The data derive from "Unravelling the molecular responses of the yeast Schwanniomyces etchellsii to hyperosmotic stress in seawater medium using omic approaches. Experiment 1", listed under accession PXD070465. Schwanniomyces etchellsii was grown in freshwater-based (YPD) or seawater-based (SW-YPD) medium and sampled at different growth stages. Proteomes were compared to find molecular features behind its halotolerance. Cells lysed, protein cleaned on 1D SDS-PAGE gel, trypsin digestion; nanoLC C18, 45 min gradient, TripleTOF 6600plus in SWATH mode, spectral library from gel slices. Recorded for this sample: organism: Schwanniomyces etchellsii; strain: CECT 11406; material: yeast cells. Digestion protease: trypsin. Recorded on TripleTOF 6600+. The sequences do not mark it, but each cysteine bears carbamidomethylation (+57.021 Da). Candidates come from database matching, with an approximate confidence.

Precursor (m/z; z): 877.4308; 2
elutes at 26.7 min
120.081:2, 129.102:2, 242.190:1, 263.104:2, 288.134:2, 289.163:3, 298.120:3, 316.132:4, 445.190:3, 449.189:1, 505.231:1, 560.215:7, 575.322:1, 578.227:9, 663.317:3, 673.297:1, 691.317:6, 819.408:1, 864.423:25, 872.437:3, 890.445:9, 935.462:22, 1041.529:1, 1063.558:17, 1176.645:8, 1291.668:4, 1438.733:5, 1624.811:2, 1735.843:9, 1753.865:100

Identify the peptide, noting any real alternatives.
EWFDIKAPTTFENR (almost certain, 99%)

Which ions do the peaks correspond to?
120.081  F immonium
263.104  internal FD
288.134  a2
289.163  y2
298.120  b2-H2O
316.132  b2
445.190  b3-H2O
560.215  b4-H2O
578.227  b4
663.317  a5
673.297  b5-H2O
691.317  b5
819.408  b6
864.423  y7
872.437  b7-H2O
890.445  b7
935.462  y8
1063.558  y9
1176.645  y10
1291.668  y11
1438.733  y12
1624.811  y13
1753.865  prec

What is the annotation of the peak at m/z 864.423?
mz=864.423; ion=y7; description=the last 7 residues (PTTFENR), charge 1+

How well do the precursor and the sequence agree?
The computed m/z is 877.4308; the error is therefore 0.0 ppm.

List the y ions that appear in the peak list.
y2, y7, y8, y9, y10, y11, y12 and y13.

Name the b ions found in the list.
b2, b4, b5, b6 and b7.